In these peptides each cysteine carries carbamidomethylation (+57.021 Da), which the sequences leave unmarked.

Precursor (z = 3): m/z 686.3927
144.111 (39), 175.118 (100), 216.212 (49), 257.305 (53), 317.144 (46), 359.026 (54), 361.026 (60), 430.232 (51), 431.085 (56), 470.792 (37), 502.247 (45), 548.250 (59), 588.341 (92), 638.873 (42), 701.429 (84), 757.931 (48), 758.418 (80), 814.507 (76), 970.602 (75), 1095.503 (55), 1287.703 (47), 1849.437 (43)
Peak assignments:
- y1 +R, 175.118
- y5, 588.341
- y6 +L, 701.429
- y7 +I, 814.507
- y9 +GV, 970.602
- y12 +TSE, 1287.703
- y15 2+ +GVA, 757.931
- b5, 430.232
- int. GSTA, 317.144
Candidate peptides:
1. LGSTAIGVATSEGVILGVEKR - fairly confident, 90%
Mass error: +1.7 ppm
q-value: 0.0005
Source protein: Proteasome subunit alpha type (ASPBRDRAFT_38869, A0A1L9UXY0)
Observed mass: 2056.156 Da

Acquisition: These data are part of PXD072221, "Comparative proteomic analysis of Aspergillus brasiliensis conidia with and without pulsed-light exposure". The sample is from Aspergillus brasiliensis CBS 101740. Sample details: strain: CBS 101740; material: conidia; treatment: pulsed light; dose: 1.24 J/cm2. Protein cleavage by trypsin. Instrument of acquisition: Q Exactive HF.